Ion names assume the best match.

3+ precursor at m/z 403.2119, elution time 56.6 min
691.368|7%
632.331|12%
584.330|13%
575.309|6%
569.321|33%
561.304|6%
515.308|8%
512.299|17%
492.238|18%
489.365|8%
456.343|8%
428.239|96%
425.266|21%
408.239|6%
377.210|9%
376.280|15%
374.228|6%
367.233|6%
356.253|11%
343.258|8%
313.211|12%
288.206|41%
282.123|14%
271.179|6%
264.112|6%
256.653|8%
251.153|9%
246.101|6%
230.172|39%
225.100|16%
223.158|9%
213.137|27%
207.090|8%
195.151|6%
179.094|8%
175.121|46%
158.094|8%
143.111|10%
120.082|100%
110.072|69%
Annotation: 175.121: y1+ +R | 288.206: y2+ +L | 425.266: y3+ +H | 213.137: y3++ | 512.299: y4+ +S | 256.653: y4++ | 569.321: y5+ +G | 377.210: b1+ +(tmt)-M(ox) | 492.238: b2+ +D | 158.094: y1-NH3+ | 271.179: y2-NH3+ | 408.239: y3-NH3+ | 428.239: b2-CH4SO+ | 575.309: b3-CH4SO+ | 632.331: b4-CH4SO+ | 207.090: int(SH-H2O) | 223.158: int(HL-CO) | 225.100: int(SH) | 251.153: int(HL) | 264.112: int(GSH-H2O) | 282.123: int(GSH) | 110.072: immonium H | 120.082: immonium F | 230.172: whole tag
Top hit: (tmt)-M(ox)DFGSHLR
Match confidence: almost certain, 99%
Modified residues: a TMT 6/10/11-plex tag on the N-terminus and oxidation on M1; Formula: C49[13C]4H83N14[15N]O15S; Error: +10.0 ppm; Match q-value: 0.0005; Organism: Desulfitobacterium hafniense; Precursor neutral mass: 1206.614 Da

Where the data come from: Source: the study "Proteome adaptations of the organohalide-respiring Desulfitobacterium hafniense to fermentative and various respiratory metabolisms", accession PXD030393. In terms of species, the sample is from Desulfitobacterium hafniense DCB-2. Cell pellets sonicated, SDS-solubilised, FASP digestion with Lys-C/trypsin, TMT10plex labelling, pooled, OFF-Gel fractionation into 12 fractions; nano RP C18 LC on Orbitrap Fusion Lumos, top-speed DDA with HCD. Experimental condition: strain: DCB-2; material: cells; extract: OFF-Gel peptide fraction; fraction: 09. Digested with trypsin. Data were collected with HCD fragmentation on Orbitrap Fusion Lumos.